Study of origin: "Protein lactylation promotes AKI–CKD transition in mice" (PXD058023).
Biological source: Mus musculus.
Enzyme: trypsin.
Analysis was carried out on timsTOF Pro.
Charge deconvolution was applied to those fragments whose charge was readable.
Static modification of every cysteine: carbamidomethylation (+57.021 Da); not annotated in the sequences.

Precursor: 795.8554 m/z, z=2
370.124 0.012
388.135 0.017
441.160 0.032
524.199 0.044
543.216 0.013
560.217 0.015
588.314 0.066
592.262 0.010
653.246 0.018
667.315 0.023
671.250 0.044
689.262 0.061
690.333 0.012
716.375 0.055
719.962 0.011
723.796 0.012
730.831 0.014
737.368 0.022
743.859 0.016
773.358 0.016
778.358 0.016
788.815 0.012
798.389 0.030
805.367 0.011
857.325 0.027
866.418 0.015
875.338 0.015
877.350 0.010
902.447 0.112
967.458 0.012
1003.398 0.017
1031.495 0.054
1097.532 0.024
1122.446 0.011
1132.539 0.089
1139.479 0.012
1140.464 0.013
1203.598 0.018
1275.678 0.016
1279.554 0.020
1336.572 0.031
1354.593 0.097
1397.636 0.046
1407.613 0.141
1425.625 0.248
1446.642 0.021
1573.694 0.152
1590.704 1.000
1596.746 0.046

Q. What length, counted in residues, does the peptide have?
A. A total of 12 residues.

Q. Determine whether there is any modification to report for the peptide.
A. Yes, it has hydroxyisobutyrylation on K10.

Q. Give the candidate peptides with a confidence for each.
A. {"EEEATEWQHK[hydroxyisobutyryl]AF": 0.90}

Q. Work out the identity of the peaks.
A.
mz,ion
588.314,y4
716.375,y5
902.447,y6
1031.495,y7
1132.539,y8
388.135,b3
560.217,b5
689.262,b6
875.338,b7
1003.398,b8
1140.464,b9
1354.593,b10
1425.625,b11
370.124,b3-H2O
441.160,b4-H2O
671.250,b6-H2O
857.325,b7-H2O
1122.446,b9-H2O
1336.572,b10-H2O
1407.613,b11-H2O
1397.636,a11
1590.704,prec

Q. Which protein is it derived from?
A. Radixin (Rdx, P26043), residues 439 to 450.

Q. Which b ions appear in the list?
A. b3, b5, b6, b7, b8, b9, b10 and b11.

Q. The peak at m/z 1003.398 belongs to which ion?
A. m/z 1003.398 is b8: the first 8 residues (EEEATEWQ), charge 1+.